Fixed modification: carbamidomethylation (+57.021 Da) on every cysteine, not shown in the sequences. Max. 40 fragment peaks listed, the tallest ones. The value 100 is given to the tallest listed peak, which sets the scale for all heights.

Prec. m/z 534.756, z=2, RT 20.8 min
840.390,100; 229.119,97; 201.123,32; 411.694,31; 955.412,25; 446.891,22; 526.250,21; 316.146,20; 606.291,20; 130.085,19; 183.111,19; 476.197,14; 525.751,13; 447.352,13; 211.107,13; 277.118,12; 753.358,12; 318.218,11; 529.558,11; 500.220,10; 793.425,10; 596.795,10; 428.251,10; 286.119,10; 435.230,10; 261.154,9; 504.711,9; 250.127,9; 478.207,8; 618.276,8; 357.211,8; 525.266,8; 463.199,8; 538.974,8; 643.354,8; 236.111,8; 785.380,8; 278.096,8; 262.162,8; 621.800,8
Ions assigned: 606.29 -> y5, 753.36 -> y6, 840.39 -> y7, 955.41 -> y8, 478.21 -> y8++, 229.12 -> b2, 316.15 -> b3, 130.09 -> y1-NH3, 428.25 -> y4-H2O, 411.69 -> y7-H2O++, 211.11 -> b2-H2O, 201.12 -> a2, 525.75 -> precursor-H2O++, 526.25 -> precursor-NH3++
Proposed sequence: LDSFCEGLK
Match probability: 0.95
Not ruled out: none found
Molecular formula: C46H73N11O16S | Theoretical neutral mass: 1067.4957 Da | Protein match: Hemoglobin fetal subunit beta (P02081) | Species: Bos taurus

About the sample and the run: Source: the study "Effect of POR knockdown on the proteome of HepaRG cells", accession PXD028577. This one is from Homo sapiens. Recorded for this sample: strain: HepaRG; material: differentiated HepaRG cells. Protease used: trypsin. Tandem mass spectra were obtained on 6550 iFunnel Q-TOF LC/MS.